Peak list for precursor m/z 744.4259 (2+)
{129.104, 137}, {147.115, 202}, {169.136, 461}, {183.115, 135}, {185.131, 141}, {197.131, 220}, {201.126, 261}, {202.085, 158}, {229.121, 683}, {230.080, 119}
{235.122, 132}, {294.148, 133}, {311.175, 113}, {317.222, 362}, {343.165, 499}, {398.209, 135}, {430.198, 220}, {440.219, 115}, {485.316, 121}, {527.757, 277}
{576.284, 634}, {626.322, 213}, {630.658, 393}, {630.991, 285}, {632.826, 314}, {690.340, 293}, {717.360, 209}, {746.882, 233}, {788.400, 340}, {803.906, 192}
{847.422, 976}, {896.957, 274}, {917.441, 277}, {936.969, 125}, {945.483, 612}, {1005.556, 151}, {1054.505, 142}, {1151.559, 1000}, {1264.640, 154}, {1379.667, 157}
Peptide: LAIGQSTFNAPIAGK
Assignment confidence: 0.90
Could also be: none close
Elemental formula: C67H110N18O20 | Calculated monoisotopic mass: 1486.8144 Da | Share of listed intensity explained: 5% | Bonds covered: 4 of 14 | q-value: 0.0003 | Stretches of unproven order: L1-A2, I3-Q5, S6-A10, P11-G14
Ion assignments:
147.115  y1
1005.556  y10
185.131  b2
485.316  y5

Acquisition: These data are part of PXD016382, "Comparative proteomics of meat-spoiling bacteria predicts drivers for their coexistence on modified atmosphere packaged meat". The sample: material: bacterial cells; medium: meat simulation medium; time: exponential growth phase. Digested with trypsin. The instrument in this experiment was Q Exactive HF-X; ions were fragmented by HCD.